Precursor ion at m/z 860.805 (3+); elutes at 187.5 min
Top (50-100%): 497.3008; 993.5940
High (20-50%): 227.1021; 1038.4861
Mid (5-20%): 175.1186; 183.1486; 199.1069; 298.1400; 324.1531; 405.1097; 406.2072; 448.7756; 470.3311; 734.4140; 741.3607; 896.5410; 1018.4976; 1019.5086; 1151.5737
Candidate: LPQSEWPEALPEPLPPEVTPLLK (high)
Modifications: none
Elemental formula: C122H190N26O35
Theoretical neutral mass: 2579.3887 Da
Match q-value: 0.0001
Protein's organism: Pseudomonas aeruginosa
Residues the ladder does not order: L1-W6, P7-A9, P11-L14, P16-T19, P20-K23
Interpreted peaks:
  470.3311 y4
  896.5410 y8
  448.7756 y8++
  993.5940 y9
  497.3008 y9++
  741.3607 b6
  1038.4861 b9
  1151.5737 b10
  183.1486 a2
  199.1069 int(TP)
  227.1021 int(PE)
  298.1400 int(PEA)
  324.1531 int(PEP)

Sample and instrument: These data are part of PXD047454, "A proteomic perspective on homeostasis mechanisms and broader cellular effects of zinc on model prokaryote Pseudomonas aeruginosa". The sample derives from Pseudomonas aeruginosa PAO1. The sample: material: cells; medium: M9 minimal medium; time: 16 h (mid-log phase). Protein digestion was performed with trypsin. Data were collected on Q Exactive.